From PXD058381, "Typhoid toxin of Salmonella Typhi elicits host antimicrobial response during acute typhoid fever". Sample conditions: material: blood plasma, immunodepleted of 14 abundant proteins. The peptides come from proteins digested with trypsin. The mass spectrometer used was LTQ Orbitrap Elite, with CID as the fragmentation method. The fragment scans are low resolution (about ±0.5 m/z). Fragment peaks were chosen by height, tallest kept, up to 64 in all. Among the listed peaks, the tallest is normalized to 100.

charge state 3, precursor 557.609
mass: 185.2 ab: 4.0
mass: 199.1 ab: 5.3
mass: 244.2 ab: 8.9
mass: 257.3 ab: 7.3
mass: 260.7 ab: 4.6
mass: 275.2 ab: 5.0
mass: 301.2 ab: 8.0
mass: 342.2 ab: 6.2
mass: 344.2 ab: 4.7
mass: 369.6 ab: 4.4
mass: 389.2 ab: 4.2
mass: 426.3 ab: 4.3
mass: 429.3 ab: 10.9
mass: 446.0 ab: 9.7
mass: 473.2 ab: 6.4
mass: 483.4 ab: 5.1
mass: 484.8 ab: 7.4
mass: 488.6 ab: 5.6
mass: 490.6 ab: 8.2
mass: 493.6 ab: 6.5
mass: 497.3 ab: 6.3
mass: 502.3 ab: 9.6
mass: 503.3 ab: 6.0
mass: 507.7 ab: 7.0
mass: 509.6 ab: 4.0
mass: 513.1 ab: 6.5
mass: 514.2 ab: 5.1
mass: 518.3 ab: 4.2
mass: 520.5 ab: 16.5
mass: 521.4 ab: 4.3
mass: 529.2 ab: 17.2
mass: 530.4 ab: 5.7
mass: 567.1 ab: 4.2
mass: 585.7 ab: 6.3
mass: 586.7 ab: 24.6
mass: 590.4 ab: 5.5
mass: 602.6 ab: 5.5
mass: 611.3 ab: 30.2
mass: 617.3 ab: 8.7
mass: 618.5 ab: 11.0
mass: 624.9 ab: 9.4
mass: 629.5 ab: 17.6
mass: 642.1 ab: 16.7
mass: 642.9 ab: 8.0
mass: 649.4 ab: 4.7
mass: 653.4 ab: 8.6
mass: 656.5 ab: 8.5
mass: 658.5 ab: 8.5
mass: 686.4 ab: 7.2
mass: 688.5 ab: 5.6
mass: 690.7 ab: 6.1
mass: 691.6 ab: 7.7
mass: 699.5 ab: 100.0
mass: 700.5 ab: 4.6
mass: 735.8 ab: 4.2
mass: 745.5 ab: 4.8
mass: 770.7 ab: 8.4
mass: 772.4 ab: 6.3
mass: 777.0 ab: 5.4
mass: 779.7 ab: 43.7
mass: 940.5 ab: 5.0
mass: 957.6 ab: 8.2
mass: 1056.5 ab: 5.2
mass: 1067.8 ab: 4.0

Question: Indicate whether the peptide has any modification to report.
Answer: Yes, the peptide bears carbamidomethylation on C2.

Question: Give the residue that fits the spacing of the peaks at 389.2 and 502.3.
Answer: A difference of 113.1 is observed; it matches leucine or isoleucine (L/I), residue mass 113.1.

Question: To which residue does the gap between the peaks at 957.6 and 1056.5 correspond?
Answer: Between the peaks lies a gap of 98.9, matching valine (V), for which the residue mass is 99.1.

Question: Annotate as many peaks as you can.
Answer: y5 = 658.5; y6 = 772.4; y8 = 957.6; y9 = 1056.5; y9(2+) = 529.2; y10(2+) = 585.7; y11(2+) = 642.1; y12(2+) = 699.5; y13(2+) = 779.7; b3 = 389.2; b4 = 502.3; y13-H2O(2+) = 770.7

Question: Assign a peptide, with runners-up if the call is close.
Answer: IC[Carbamidomethyl]DLLVANNHFAHF
Est. probability: 0.99

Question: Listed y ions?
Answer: y5, y6, y8, y9, y10, y11, y12 and y13.